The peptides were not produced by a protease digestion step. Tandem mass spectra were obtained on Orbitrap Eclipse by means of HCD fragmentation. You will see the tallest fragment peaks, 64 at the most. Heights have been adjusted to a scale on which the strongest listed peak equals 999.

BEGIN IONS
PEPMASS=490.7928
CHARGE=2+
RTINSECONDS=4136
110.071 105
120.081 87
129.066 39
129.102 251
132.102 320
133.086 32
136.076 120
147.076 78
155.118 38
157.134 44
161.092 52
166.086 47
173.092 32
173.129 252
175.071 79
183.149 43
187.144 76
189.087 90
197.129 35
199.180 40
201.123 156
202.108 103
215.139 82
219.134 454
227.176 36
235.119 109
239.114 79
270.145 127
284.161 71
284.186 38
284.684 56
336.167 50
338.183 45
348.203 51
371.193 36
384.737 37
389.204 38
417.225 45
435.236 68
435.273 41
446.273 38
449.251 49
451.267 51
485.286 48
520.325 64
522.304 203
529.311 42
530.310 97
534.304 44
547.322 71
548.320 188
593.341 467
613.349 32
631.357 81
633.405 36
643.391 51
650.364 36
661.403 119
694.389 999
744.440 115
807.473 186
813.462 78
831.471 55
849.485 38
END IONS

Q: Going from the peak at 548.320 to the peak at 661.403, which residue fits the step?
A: The separation is 113.083, consistent with leucine or isoleucine (L/I) at residue mass 113.084.

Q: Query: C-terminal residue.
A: Leucine or isoleucine (L/I)

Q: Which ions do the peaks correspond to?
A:
132.102  y1 +L
219.134  y2 +S
348.203  b3 +LPH
449.251  b4 +T
548.320  b5 +V
661.403  b6 +L
849.485  b8 +TS
201.123  y2-H2O
530.310  b5-H2O
643.391  b6-H2O
744.440  b7-H2O
831.471  b8-H2O
183.149  a2
520.325  a5
633.405  a6
336.167  internal PHT
338.183  internal HTV
435.236  internal PHTV
451.267  internal HTVL
110.071  Imm-H

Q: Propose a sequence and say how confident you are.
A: LPHTVLTSL, near certain
Likely interfering peptide: SSITASLRF (2+), giving y1 166.086, b2 175.071, b4 389.204, y3 435.273, y4 522.304, y5 593.341, y6 694.389, y7 807.473